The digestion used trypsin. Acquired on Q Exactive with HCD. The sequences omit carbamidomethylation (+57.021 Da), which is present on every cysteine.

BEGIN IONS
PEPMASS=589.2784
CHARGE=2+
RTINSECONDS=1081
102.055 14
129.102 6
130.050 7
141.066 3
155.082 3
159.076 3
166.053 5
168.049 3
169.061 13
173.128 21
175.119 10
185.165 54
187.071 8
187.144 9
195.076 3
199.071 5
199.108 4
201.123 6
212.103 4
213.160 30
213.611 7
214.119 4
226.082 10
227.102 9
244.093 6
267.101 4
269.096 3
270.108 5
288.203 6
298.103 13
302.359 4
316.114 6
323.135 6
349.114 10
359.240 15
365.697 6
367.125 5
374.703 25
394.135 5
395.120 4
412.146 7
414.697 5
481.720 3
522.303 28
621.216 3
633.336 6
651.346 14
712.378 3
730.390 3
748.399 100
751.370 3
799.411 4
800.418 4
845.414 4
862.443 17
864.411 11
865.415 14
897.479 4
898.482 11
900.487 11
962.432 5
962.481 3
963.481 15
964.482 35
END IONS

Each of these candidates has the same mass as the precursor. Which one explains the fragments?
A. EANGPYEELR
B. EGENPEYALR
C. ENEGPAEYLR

B.

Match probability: 0.99
Fragment assignments: {"748.399": "y6", "522.303": "y4", "374.703": "y6(2+)", "862.443": "y7", "359.240": "y3", "651.346": "y5", "102.055": "a1", "169.061": "b2-H2O", "298.103": "b3-H2O", "175.119": "y1", "226.082": "int(EN-H2O)", "227.102": "int(PE)", "187.071": "b2", "412.146": "b4-H2O", "288.203": "y2", "365.697": "y6-H2O(2+)", "316.114": "b3", "244.093": "int(EN)", "633.336": "y5-H2O", "212.103": "int(NP)", "845.414": "y7-NH3", "199.108": "int(PE-CO)", "159.076": "a2", "730.390": "y6-H2O"}